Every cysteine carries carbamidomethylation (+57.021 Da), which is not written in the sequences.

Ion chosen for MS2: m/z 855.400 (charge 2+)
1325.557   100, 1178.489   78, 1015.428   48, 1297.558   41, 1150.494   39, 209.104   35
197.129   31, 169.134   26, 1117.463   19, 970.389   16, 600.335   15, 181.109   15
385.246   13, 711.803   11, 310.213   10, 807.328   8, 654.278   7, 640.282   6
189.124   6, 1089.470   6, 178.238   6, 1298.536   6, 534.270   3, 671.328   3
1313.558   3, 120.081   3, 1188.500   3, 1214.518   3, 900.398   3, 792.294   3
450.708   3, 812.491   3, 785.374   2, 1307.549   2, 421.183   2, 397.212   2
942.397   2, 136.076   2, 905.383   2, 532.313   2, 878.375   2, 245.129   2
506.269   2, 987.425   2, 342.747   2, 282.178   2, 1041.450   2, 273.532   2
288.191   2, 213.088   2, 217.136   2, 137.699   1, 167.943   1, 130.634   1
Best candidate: HAPDIHNDDYFPVLG
Conf.: 0.99
Modifications: none
Elemental formula: C78H108N20O24
Theoretical neutral mass: 1708.7845 Da
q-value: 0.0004
Interpreted peaks: [(1325.557, "b11"), (1178.489, "b10"), (1015.428, "b9"), (1297.558, "a11"), (1150.494, "a10"), (209.104, "b2"), (197.129, "int. PV"), (169.134, "int. PV-CO"), (181.109, "a2"), (385.246, "y4"), (711.803, "b12^2"), (310.213, "int. PVL"), (654.278, "b11-H2O^2"), (189.124, "y2"), (534.270, "b5"), (671.328, "b6"), (120.081, "imm F"), (900.398, "b8"), (450.708, "b8^2"), (785.374, "b7"), (1307.549, "b11-H2O"), (421.183, "b4"), (397.212, "int. APDI"), (136.076, "imm Y"), (532.313, "y5"), (245.129, "int. FP"), (987.425, "a9"), (288.191, "y3"), (213.088, "int. PD"), (217.136, "int. FP-CO")]

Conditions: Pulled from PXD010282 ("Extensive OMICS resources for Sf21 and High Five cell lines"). Organisms in this study: Spodoptera frugiperda and Trichoplusia ni. Conditions of this sample: strain: High Five; material: cells; extract: tryptic peptides, high pH reversed-phase prefractionated; method: MaxQuant Andromeda peak list, HCD FTMS. Peptides were generated by digestion with trypsin. Fragment peaks have been charge-reduced to 1+ wherever their charge could be determined.